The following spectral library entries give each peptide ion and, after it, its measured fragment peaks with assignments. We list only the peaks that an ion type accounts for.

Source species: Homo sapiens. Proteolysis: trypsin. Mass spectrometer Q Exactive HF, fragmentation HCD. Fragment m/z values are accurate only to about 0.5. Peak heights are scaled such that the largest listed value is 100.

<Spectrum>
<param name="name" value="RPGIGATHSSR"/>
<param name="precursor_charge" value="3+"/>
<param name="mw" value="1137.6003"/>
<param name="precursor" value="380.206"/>
<msms>
  <peak moz="129.1" height="77" assignment="a1"/>
  <peak moz="158.1" height="17" assignment="y1-NH3"/>
  <peak moz="175.1" height="32" assignment="y1"/>
  <peak moz="243.7" height="46" assignment="y4 2+"/>
  <peak moz="262.2" height="20" assignment="y2"/>
  <peak moz="294.1" height="17" assignment="y5 2+ or b3-NH3"/>
  <peak moz="311.2" height="42" assignment="b3"/>
  <peak moz="349.2" height="100" assignment="y3"/>
  <peak moz="350.2" height="25" assignment="y3 isotope"/>
  <peak moz="439.3" height="22" assignment="b9 2+"/>
  <peak moz="481.3" height="47" assignment="b5"/>
  <peak moz="482.3" height="17" assignment="b5 isotope"/>
  <peak moz="486.3" height="38" assignment="y4"/>
  <peak moz="552.4" height="22" assignment="b6"/>
  <peak moz="653.3" height="16" assignment="b7"/>
</msms>
</Spectrum>
Confidence: confident

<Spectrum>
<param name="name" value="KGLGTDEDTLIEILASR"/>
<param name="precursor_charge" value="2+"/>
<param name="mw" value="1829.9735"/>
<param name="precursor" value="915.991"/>
<msms>
  <peak moz="158.2" height="25" assignment="a2 or y1-NH3"/>
  <peak moz="169.1" height="26" assignment="b2-NH3"/>
  <peak moz="175.0" height="69" assignment="y1"/>
  <peak moz="244.1" height="22" assignment="y2-H2O"/>
  <peak moz="262.2" height="24" assignment="y2"/>
  <peak moz="299.2" height="32" assignment="b3"/>
  <peak moz="333.2" height="37" assignment="y3"/>
  <peak moz="356.2" height="31" assignment="b4"/>
  <peak moz="446.2" height="51" assignment="y4"/>
  <peak moz="457.1" height="25" assignment="b5"/>
  <peak moz="559.3" height="59" assignment="y5"/>
  <peak moz="572.2" height="35" assignment="b6"/>
  <peak moz="688.4" height="69" assignment="y6"/>
  <peak moz="801.4" height="52" assignment="y7"/>
  <peak moz="1015.6" height="100" assignment="y9"/>
  <peak moz="1030.6" height="28" assignment="b10"/>
  <peak moz="1130.6" height="51" assignment="y10"/>
  <peak moz="1259.6" height="84" assignment="y11"/>
  <peak moz="1260.5" height="24" assignment="y11 isotope"/>
  <peak moz="1374.7" height="72" assignment="y12"/>
  <peak moz="1532.7" height="37" assignment="y14"/>
</msms>
</Spectrum>
Confidence: confident